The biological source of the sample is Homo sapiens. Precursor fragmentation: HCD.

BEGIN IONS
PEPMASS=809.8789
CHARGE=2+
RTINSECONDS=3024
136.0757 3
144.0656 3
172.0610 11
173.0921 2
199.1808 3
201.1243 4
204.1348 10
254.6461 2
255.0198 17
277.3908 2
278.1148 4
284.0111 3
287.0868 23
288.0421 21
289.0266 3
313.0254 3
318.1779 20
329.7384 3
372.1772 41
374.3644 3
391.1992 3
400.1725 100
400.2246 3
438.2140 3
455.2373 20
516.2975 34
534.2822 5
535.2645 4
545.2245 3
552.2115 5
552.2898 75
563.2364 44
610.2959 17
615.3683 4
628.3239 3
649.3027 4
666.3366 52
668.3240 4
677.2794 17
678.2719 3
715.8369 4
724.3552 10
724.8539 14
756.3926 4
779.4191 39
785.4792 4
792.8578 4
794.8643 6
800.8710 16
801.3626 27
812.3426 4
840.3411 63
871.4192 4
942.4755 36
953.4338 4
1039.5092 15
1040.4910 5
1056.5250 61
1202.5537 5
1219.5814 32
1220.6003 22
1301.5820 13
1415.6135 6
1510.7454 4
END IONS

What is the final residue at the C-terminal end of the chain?
Residue: lysine (K).

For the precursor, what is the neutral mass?
1617.743 Da, where the mass equals 2 times (m/z − 1.00728).

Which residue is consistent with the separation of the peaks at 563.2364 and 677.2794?
The difference is 114.0430, which corresponds to asparagine (N), residue mass 114.0429.

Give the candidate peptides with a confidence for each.
* [+42.0106]-EDLYNYINPHNGK 0.99

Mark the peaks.
immonium Y	136.0757
a(1)	144.0656
b(1)	172.0610
y(2)	204.1348
int YN	278.1148
b(2)	287.0868
y(3)	318.1779
a(3)	372.1772
int LYN	391.1992
b(3)	400.1725
y(4)-NH3	438.2140
y(4)	455.2373
y(5)-NH3	535.2645
b(4)-H2O	545.2245
y(5)	552.2898
b(4)	563.2364
y(10)++	610.2959
y(6)-NH3	649.3027
y(6)	666.3366
b(5)	677.2794
y(12)-NH3++	715.8369
y(12)++	724.3552
y(12)++ M+1	724.8539
y(7)	779.4191
p-H2O++	800.8710
p-NH3++	801.3626
a(6)	812.3426
b(6)	840.3411
y(8)	942.4755
b(7)	953.4338
y(9)	1056.5250
y(10)-NH3	1202.5537
y(10)	1219.5814
b(10)	1301.5820
b(11)	1415.6135

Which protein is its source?
Ribonucleoside-diphosphate reductase large subunit (RRM1, P23921), residues 99 to 111.

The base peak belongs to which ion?
The identity of the m/z 400.1725 peak is b(3): the first 3 residues (EDL), charge 1+.

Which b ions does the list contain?
b1, b2, b3, b4, b5, b6, b7, b10 and b11.